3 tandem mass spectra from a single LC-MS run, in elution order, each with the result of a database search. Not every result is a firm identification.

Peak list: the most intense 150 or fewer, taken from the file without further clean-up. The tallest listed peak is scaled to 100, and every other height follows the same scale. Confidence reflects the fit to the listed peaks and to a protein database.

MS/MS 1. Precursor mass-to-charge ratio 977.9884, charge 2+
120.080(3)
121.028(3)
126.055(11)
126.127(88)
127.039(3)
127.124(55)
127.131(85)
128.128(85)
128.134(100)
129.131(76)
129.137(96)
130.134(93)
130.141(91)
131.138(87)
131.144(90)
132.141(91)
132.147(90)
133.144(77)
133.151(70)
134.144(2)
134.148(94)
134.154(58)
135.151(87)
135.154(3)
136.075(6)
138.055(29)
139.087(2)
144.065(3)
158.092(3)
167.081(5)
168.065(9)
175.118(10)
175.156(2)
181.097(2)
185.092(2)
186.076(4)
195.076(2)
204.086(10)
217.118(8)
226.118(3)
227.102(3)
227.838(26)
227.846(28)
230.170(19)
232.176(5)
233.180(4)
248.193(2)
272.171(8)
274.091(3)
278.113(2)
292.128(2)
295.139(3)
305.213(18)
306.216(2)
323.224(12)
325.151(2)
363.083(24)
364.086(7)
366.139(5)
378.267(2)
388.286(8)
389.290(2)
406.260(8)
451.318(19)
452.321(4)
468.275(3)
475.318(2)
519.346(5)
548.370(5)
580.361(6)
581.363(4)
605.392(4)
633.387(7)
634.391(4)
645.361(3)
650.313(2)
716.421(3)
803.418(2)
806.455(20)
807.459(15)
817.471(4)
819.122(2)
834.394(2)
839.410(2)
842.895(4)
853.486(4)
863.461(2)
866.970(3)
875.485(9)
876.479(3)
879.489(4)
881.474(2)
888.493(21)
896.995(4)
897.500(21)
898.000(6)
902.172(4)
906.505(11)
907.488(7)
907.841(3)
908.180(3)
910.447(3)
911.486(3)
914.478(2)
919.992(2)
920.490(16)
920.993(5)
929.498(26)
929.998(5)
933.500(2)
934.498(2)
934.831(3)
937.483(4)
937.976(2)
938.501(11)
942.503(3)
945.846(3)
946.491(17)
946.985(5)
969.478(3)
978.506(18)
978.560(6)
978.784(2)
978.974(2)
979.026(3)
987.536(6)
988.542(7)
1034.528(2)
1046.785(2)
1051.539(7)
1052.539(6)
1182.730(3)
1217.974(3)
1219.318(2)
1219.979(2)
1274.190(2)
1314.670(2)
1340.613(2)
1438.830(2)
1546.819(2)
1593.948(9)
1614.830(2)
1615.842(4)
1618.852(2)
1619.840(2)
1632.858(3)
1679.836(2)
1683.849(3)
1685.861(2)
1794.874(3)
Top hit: [+304.2071]-TLNM[+15.9949]TTS[+79.9663]PEEK[+304.2071]
Posterior probability: 0.85
Alternative assignments: anything else [0.15]
Calculated mass: 1953.9616 Da; Share of listed intensity explained: 72%; Order not shown by the fragments: M4-T5, T6-S7, P8-E9
Fragment matches: reporter ion (126.127); reporter ion (127.124); reporter ion (127.131); reporter ion (128.128); reporter ion (128.134); reporter ion (129.131); reporter ion (129.137); reporter ion (130.134); reporter ion (130.141); reporter ion (131.138); reporter ion (131.144); reporter ion (132.141); reporter ion (132.147); reporter ion (133.144); reporter ion (133.151); reporter ion (134.144); reporter ion (134.148); reporter ion (134.154); reporter ion (135.151); reporter ion (135.154); whole tag (305.213); whole tag 13C (306.216); a1 (378.267); b1 (406.260); y1 (451.318); y1 13C (452.321); b2 (519.346); y2 (580.361); y2 13C (581.363); a3 (605.392); b3 (633.387); b3 13C (634.391); b4-CH4SO (716.421); y4 (806.455); y4 13C (807.459); b5-CH4SO (817.471); b5-H2O (863.461); b5 (881.474); precursor-NH3++ (969.478); b7-H3PO4 (1051.539); b7-H3PO4 13C (1052.539)

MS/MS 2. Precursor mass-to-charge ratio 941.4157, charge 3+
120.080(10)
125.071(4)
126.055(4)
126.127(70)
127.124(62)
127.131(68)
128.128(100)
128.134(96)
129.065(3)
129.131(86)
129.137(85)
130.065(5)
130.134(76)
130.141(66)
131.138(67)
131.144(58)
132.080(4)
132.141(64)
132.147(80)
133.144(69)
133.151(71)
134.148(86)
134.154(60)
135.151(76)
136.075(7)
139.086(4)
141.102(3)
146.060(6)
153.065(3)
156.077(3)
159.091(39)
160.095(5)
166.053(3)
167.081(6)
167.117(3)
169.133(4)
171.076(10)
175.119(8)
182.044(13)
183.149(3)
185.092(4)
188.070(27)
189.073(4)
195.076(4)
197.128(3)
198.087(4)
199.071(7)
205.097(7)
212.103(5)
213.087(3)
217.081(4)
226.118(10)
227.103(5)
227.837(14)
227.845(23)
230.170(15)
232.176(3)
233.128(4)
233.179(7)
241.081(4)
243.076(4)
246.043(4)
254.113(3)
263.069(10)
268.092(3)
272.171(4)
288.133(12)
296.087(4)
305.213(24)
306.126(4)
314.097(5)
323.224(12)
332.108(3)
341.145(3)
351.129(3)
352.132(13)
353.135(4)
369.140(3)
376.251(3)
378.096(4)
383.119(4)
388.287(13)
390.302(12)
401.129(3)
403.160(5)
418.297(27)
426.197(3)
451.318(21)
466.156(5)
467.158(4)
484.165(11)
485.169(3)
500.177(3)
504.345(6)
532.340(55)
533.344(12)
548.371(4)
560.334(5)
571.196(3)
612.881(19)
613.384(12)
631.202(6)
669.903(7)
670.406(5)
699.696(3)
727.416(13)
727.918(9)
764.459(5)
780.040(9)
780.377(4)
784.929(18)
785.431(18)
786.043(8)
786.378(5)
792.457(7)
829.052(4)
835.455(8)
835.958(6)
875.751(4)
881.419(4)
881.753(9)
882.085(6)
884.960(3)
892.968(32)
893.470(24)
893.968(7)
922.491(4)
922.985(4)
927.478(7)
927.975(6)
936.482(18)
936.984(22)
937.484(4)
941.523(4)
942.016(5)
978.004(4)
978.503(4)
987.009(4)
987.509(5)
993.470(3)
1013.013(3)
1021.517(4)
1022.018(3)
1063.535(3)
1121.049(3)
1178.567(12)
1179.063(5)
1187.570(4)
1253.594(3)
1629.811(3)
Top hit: [+304.2071]-LNPYK[+304.2071]NDDTDSTS[+79.9663]TDDM[+15.9949]W
Posterior probability: 0.40
Alternative assignments: [+304.2071]-LNPYK[+304.2071]NDDTDS[+79.9663]TSTDDM[+15.9949]W [0.30]; [+304.2071]-LNPYK[+304.2071]NDDTDST[+79.9663]STDDM[+15.9949]W [0.15]; [+304.2071]-LNPYK[+304.2071]NDDTDSTST[+79.9663]DDM[+15.9949]W [0.10]
Same sequence; the site is what is uncertain.
Fragment matches for the first candidate: reporter ion (126.127); reporter ion (127.124); reporter ion (127.131); reporter ion (128.128); reporter ion (128.134); reporter ion (129.131); reporter ion (129.137); reporter ion (130.134); reporter ion (130.141); reporter ion (131.138); reporter ion (131.144); reporter ion (132.141); reporter ion (132.147); reporter ion (133.144); reporter ion (133.151); reporter ion (134.148); reporter ion (134.154); reporter ion (135.151); imm. Y (136.075); imm. W (159.091); imm. W 13C (160.095); y1 (205.097); y2-CH4SO (288.133); whole tag (305.213); int(DDT-H2O) (314.097); int(DDT) (332.108); y2 (352.132); y2 13C (353.135); int(DDM[+15.9949]) (378.096); a1 (390.302); y3-CH4SO (403.160); b1 (418.297); a2 (504.345); b2 (532.340); b2 13C (533.344); b5++ (612.881); b5++ 13C (613.384); b6++ (669.903); b6++ 13C (670.406); b7++ (727.416); b7++ 13C (727.918); a4 (764.459); b8++ (784.929); b8++ 13C (785.431); b4 (792.457); b9++ (835.455); b9++ 13C (835.958); b10++ (892.968); b10++ 13C (893.470); b10++ 13C2 (893.968); int(PYK[+304.2071]ND) (922.491); b11-H2O++ (927.478); b11-H2O++ 13C (927.975); b11++ (936.482); b11++ 13C (936.984); b11++ 13C2 (937.484); b12-H2O++ (978.004); b12-H2O++ 13C (978.503); b12++ (987.009); b12++ 13C (987.509); b13-H3PO4++ (1021.517); b13-H3PO4++ 13C (1022.018)

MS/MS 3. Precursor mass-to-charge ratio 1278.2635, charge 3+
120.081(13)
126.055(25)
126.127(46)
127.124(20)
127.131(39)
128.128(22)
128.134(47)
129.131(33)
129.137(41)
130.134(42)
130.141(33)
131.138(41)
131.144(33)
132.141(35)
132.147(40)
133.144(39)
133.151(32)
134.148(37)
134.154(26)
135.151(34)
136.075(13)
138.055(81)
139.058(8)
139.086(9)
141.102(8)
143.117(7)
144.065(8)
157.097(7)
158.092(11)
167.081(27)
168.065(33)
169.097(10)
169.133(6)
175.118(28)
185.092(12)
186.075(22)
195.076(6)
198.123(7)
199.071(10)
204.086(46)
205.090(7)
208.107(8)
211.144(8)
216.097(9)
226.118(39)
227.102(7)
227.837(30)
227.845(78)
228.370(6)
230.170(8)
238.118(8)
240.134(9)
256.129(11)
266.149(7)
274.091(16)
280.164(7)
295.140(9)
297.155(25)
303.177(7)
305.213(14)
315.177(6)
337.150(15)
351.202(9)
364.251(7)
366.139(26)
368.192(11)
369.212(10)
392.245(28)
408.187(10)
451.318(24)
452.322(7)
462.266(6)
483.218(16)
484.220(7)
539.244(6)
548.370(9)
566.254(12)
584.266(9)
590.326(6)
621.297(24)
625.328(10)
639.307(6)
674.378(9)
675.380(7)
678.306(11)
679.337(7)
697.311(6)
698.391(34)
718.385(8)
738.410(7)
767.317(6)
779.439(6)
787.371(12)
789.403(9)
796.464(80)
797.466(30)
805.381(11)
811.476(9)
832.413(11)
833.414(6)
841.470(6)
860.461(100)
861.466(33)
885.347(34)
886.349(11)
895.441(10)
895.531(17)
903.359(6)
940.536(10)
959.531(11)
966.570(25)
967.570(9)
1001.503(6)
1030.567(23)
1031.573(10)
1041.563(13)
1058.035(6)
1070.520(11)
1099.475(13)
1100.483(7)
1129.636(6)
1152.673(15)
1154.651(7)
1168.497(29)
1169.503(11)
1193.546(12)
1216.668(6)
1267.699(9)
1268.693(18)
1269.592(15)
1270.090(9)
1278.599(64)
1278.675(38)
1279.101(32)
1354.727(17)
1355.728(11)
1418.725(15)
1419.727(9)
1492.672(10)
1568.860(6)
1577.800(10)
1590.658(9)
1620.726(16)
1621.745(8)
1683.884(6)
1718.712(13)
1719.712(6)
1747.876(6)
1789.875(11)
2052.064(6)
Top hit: [+304.2071]-SC[+57.0215]SPS[+79.9663]PVS[+79.9663]PQVQPQAADTISDSVAVPASLLGM[+15.9949]R
Posterior probability: 0.70
Alternative assignments: [+304.2071]-SC[+57.0215]S[+79.9663]PSPVS[+79.9663]PQVQPQAADTISDSVAVPASLLGM[+15.9949]R [0.20]
Same sequence; the site is what is uncertain.
Fragment matches for the first candidate: reporter ion (126.127); reporter ion (127.124); reporter ion (127.131); reporter ion (128.128); reporter ion (128.134); reporter ion (129.131); reporter ion (129.137); reporter ion (130.134); reporter ion (130.141); reporter ion (131.138); reporter ion (131.144); reporter ion (132.141); reporter ion (132.147); reporter ion (133.144); reporter ion (133.151); reporter ion (134.148); reporter ion (134.154); reporter ion (135.151); y1-NH3 (158.092); y1 (175.118); y4-NH3++ (238.118); int(PAS) (256.129); int(PQA) (297.155); y5++ (303.177); whole tag (305.213); y3-CH4SO (315.177); a1 (364.251); int(PQAA) (368.192); int(PASL) (369.212); b1 (392.245); int(PQAAD) (483.218); int(PQAAD) 13C (484.220); int(PQAADT) (584.266); b3-H2O (621.297); b3 (639.307); y8-CH4SO (796.464); y8-CH4SO 13C (797.466); b5-H3PO4 (805.381); y8 (860.461); y8 13C (861.466); b5-H2O (885.347); b5-H2O 13C (886.349); y9-CH4SO (895.531); b5 (903.359); y9 (959.531); y10-CH4SO (966.570); y10-CH4SO 13C (967.570); b7-H3PO4 (1001.503); y10 (1030.567); y10 13C (1031.573); y21++ (1058.035); b7 (1099.475); b7 13C (1100.483); y11 (1129.636); y12-CH4SO (1152.673); b8-H3PO4 (1168.497); b8-H3PO4 13C (1169.503); y12 (1216.668); y13-CH4SO (1267.699); y14-CH4SO (1354.727); y14-CH4SO 13C (1355.728); y14 (1418.725); y14 13C (1419.727); b11-H3PO4 (1492.672); y16-CH4SO (1568.860); b11 (1590.658); b12-H3PO4 (1620.726); y17-CH4SO (1683.884); b12 (1718.712); b12 13C (1719.712); y17 (1747.876)

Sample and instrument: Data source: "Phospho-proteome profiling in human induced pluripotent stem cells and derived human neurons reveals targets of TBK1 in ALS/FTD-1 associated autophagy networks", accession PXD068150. Taxonomy: Homo sapiens. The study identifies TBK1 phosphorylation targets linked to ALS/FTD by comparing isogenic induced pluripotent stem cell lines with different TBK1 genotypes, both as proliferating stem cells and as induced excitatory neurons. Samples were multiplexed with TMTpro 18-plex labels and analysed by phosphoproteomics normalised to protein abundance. Sample conditions: method: TMTpro 18-plex, Orbitrap HCD MS2. Digest: trypsin. MS/MS fragmentation: HCD.